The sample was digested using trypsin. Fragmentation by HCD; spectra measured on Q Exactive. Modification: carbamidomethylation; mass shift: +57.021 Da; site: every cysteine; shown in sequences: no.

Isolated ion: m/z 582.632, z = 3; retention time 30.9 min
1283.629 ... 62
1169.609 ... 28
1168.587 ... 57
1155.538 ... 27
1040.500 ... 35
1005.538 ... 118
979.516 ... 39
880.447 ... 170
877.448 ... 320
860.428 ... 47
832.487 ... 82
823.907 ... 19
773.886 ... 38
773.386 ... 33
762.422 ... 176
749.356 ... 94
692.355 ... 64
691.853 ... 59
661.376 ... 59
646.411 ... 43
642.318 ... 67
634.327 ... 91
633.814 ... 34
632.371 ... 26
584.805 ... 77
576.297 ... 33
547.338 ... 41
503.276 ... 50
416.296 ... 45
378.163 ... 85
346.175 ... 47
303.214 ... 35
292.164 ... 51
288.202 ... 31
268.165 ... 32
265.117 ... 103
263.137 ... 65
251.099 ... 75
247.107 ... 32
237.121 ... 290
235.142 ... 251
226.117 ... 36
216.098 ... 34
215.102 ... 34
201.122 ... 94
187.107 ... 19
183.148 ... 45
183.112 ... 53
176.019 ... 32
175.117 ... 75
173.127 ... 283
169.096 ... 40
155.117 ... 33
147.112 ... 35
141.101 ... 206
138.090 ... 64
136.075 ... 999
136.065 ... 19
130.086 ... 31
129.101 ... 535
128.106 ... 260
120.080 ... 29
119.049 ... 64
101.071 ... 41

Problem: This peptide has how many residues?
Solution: It has 14 residues.

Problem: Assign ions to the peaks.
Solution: 129.101 (y1-H2O) | 130.086 (y1-NH3) | 136.075 (immonium Y) | 147.112 (y1) | 173.127 (a2) | 183.112 (b2-H2O) | 187.107 (int VD-CO) | 201.122 (b2) | 215.102 (int VD) | 216.098 (int TN) | 235.142 (int YV-CO) | 237.121 (int TY-CO) | 247.107 (int TY-H2O) | 263.137 (int YV) | 265.117 (int TY) | 292.164 (int YK) | 303.214 (y2) | 346.175 (b3-H2O) | 378.163 (int YVD) | 416.296 (y3) | 503.276 (y8 2+) | 547.338 (y4) | 576.297 (y9-NH3 2+) | 584.805 (y9 2+) | 633.814 (y10-NH3 2+) | 642.318 (y10 2+) | 661.376 (y5) | 691.853 (y11 2+) | 692.355 (y11 2+ M+1) | 762.422 (y6) | 773.386 (y12 2+) | 773.886 (y12 2+ M+1) | 823.907 (y13 2+) | 860.428 (y7-NH3) | 877.448 (y7) | 1005.538 (y8) | 1283.629 (y10)

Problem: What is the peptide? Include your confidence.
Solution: VTYVDYKDTNMLRK
Chance of being right: 99%